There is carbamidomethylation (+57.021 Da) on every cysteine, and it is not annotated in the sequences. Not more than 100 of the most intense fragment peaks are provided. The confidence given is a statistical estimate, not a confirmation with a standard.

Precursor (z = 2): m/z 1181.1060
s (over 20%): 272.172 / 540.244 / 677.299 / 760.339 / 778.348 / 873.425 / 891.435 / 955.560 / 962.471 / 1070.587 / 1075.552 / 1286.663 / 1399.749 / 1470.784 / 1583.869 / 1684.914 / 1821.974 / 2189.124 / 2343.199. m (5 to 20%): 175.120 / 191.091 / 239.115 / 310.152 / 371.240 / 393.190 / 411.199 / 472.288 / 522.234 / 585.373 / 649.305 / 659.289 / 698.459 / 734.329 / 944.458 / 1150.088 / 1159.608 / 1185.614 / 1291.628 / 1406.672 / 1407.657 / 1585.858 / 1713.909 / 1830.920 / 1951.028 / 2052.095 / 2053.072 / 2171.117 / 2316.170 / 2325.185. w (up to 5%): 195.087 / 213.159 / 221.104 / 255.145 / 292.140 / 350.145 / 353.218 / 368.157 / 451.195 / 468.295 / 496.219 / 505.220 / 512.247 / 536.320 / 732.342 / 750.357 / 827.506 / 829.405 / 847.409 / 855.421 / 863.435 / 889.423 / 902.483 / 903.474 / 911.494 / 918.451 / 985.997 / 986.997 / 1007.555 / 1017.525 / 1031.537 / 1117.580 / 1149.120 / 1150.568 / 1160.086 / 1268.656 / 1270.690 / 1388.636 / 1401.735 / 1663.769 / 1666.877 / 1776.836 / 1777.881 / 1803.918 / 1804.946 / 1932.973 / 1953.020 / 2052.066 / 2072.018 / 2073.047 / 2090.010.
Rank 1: TAHTEHTIAITDDGAEILTVPR
Reliability: 0.99
Molecular formula: C101H165N29O36; Share of listed intensity explained: 79%; Backbone bonds with an ion: 20 of 21; Organism: Streptomyces rimosus; Observed mass: 2360.197 Da
Annotated peaks: 175.12 is y1; 221.10 is internal HT-18; 239.12 is internal HT; 255.15 is y2-17; 272.17 is y2; 292.14 is b3-18; 310.15 is b3; 350.15 is internal HTE-18; 368.16 is internal HTE; 371.24 is y3; 393.19 is b4-18; 411.20 is b4; 472.29 is y4; 505.22 is internal HTEH; 512.25 is a5; 522.23 is b5-18; 540.24 is b5; 585.37 is y5; 649.31 is a6; 659.29 is b6-18; 677.30 is b6; 698.46 is y6; 732.34 is b14^2; 750.36 is a7; 760.34 is b7-18; 778.35 is b7; 827.51 is y7; 863.44 is a8; 873.43 is b8-18; 891.44 is b8; 902.48 is y17-18^2; 911.49 is y17^2; 944.46 is b9-18; 955.56 is y9; 962.47 is b9; 987.00 is b19-18^2; 1017.53 is y19-18^2; 1070.59 is y10; 1075.55 is b10; 1185.61 is y11; 1268.66 is y12-18; 1286.66 is y12; 1291.63 is b12; 1388.64 is b13-18; 1399.75 is y13; 1406.67 is b13; 1470.78 is y14; 1583.87 is y15; 1663.77 is b16; 1684.91 is y16; 1776.84 is b17; 1804.95 is y17-17; 1821.97 is y17; 1951.03 is y18; 2052.07 is y19; 2053.07 is y19 13C; 2072.02 is b20-18; 2171.12 is y20-18; 2189.12 is y20

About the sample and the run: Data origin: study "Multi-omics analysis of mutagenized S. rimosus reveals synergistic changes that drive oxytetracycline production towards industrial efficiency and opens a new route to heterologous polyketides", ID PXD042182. The sample analysed here came from Streptomyces rimosus subsp. rimosus. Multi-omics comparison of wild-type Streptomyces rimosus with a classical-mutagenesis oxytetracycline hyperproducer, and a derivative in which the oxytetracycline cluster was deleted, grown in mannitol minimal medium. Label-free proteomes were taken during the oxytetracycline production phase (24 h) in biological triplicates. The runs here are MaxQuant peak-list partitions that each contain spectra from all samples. Sample conditions: material: cells. Protein digestion was performed with trypsin. Tandem mass spectra were obtained on Q Exactive HF. Multiply charged fragments may be listed at their singly charged m/z, since the data were charge-deconvoluted.